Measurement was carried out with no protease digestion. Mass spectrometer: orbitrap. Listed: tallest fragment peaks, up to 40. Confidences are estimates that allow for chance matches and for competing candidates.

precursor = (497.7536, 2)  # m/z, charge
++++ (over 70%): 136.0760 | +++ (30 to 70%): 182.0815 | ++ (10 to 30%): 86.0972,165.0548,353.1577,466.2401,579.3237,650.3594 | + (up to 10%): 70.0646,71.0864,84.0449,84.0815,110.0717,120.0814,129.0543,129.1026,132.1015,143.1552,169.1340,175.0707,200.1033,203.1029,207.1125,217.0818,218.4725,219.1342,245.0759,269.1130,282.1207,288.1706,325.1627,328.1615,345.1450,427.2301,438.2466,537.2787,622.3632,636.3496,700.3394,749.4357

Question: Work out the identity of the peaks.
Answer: 136.0760 [Imm-Y], 182.0815 [y1], 86.0972 [Imm-L/I], 650.3594 [b7], 353.1577 [b4], 466.2401 [b5], 579.3237 [b6], 110.0717 [Imm-H], 345.1450 [y2], 438.2466 [a5], 282.1207 [b3], 325.1627 [a4]

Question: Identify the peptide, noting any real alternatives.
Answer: SGHAIIAYY
Estimated probability: 0.99

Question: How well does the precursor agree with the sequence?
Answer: With a calculated m/z of 497.7533, the error comes to +0.7 ppm.

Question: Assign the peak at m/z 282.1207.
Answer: That's b3 at m/z 282.1207, in other words the first 3 residues (SGH), charge 1+.